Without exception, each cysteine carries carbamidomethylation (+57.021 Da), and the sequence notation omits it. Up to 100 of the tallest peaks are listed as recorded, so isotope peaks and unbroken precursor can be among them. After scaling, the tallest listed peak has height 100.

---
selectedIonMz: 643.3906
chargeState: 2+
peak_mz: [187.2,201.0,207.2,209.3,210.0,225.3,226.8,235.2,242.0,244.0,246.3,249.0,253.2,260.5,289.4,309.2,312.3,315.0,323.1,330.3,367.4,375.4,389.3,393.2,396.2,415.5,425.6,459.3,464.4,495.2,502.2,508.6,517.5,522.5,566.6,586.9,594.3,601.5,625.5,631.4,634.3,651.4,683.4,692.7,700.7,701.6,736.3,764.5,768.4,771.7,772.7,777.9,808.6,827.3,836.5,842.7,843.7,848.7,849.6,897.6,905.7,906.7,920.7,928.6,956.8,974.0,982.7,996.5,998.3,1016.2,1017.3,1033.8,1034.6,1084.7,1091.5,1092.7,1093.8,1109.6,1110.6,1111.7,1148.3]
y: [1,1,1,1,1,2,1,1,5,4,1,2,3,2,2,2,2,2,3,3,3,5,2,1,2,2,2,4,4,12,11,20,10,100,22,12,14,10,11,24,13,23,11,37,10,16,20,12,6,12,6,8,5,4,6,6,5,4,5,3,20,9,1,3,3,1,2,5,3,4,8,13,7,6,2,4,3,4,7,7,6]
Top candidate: [+26.0157]-ILQGGVGIPHIR - 75%
Measured neutral mass: 1284.767 Da
Peak identities:
y(4): 522.5
y(6) +GI: 692.7
y(8) +GV: 848.7
y(9) +G: 905.7
y(10) +Q: 1033.8
y(10) 2+: 517.5
b(2) +[+26.0157]-IL: 253.2
b(5) +QGG: 495.2
b(6) +V: 594.3
b(7) +G: 651.4
b(8) +I: 764.5
b(11) +PHI: 1111.7
a(2): 225.3
y(9) M+1: 906.7

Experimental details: The sample was taken from Homo sapiens. Protein cleavage by trypsin. Expect fragment mass errors of up to 0.5 m/z.